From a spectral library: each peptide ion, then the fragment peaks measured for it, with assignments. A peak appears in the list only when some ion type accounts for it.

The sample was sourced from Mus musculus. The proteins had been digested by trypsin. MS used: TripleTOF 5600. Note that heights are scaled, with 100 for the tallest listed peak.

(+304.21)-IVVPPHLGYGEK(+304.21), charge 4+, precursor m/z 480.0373
110.070  57.9 [imm H]
136.076  14.6 [imm Y]
207.123  7.1 [internal PH-CO]
223.153  13.1 [internal HL-CO]
235.117  31.6 [internal PH]
251.148  13.4 [internal HL]
305.209  35.6 [whole tag]
332.170  8.1 [internal PPH]
390.298  16.7 [a1]
418.294  100.0 [b1]
445.254  9.4 [internal PPHL]
451.316  27.6 [y1]
489.368  6.3 [a2]
502.278  7.6 [internal PPHLG]
517.362  59.8 [b2]
616.430  14.7 [b3]
637.376  8.3 [y3]
800.442  6.9 [y4]
857.463  23.4 [y5]
970.551  11.2 [y6]
1107.608  13.8 [y7]
1204.652  6.1 [y8]
1301.713  29.1 [y9]
How sure: 0.99

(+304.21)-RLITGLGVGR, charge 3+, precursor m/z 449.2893
158.091  40.6 [y1-NH3]
175.119  59.5 [y1]
215.117  22.6 [y2-NH3]
305.211  50.5 [whole tag]
388.232  38.1 [y4]
423.283  24.5 [b5++]
461.311  29.7 [b1]
501.310  17.0 [y5]
557.375  54.1 [b2-NH3]
558.340  41.5 [y6]
659.383  42.4 [y7]
659.474  23.4 [a3]
670.450  20.8 [b3-NH3]
828.518  16.1 [b5-NH3]
885.567  33.3 [y9]
1015.661  22.3 [b7]
1345.861  100.0 [precursor]
How sure: 0.99

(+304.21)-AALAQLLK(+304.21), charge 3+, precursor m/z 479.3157
305.212  22.5 [whole tag]
376.246  73.8 [b1]
447.283  100.0 [b2]
451.316  77.7 [y1]
532.375  18.9 [a3]
560.363  67.8 [b3]
564.397  58.4 [y2]
631.410  10.1 [b4]
677.479  18.9 [y3]
731.467  10.7 [a5]
759.454  56.5 [b5]
How sure: 0.99

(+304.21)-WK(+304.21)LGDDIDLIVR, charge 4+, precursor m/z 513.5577
158.092  10.0 [y1-NH3]
159.093  29.7 [imm W]
171.114  4.7 [internal LG]
173.055  7.1 [internal GD]
175.120  43.9 [y1]
199.181  6.6 [internal LI-CO]
227.177  6.8 [internal LI]
229.120  27.9 [internal DI]
257.163  24.5 [y2-NH3]
274.189  25.4 [y2]
305.211  25.3 [whole tag]
342.202  9.4 [internal IDL]
344.147  6.6 [internal DDI]
387.273  56.9 [y3]
462.298  40.6 [b2++]
491.287  22.4 [b1]
500.355  65.4 [y4]
615.388  100.0 [y5]
728.475  8.4 [y6]
843.482  6.0 [y7]
895.597  7.5 [a2]
958.517  8.0 [y8]
1015.550  11.5 [y9]
1036.694  5.8 [b3]
1208.717  6.6 [b5]
1323.751  28.6 [b6]
1551.886  10.3 [b8]
How sure: 0.99

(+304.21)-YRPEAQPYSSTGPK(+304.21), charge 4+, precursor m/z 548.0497
451.316  63.2 [y1]
461.252  17.8 [b5++]
605.393  17.5 [y3]
607.345  18.8 [b2-NH3]
624.368  11.3 [b2]
775.453  11.2 [y5-H2O]
833.439  12.8 [b4-NH3]
850.476  11.2 [b4]
921.501  20.3 [b5]
1021.569  27.4 [a6]
1031.546  11.2 [b6-H2O]
1049.559  100.0 [b6]
1146.620  16.6 [b7]
1309.693  16.3 [b8]
How sure: 0.99